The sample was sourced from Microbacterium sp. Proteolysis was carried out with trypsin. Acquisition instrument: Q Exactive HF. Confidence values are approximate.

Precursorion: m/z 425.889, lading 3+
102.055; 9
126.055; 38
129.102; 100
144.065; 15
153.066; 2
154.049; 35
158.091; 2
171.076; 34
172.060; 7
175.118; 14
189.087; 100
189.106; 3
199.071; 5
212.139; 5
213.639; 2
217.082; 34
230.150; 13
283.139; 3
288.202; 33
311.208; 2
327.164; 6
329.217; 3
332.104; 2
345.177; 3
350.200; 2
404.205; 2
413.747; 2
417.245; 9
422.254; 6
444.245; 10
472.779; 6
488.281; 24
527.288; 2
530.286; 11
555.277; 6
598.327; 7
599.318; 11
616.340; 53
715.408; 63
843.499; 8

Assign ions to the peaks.
  175.118 y1
  288.202 y2
  417.245 y3
  488.281 y4
  616.340 y5
  715.408 y6
  843.499 y7
  422.254 y7++
  472.779 y8++
  530.286 y9++
  217.082 b2
  332.104 b3
  158.091 y1-NH3
  598.327 y5-H2O
  599.318 y5-NH3
  413.747 y7-NH3++
  199.071 b2-H2O
  189.087 a2
  212.139 internal-TK-H2O
  230.150 internal-TK
  311.208 internal-TKV-H2O
  327.164 internal-DTK-H2O
  329.217 internal-TKV
  345.177 internal-DTK
  444.245 internal-DTKV
  102.055 imm E

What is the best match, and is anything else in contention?
SEDTKVQAELR 0.99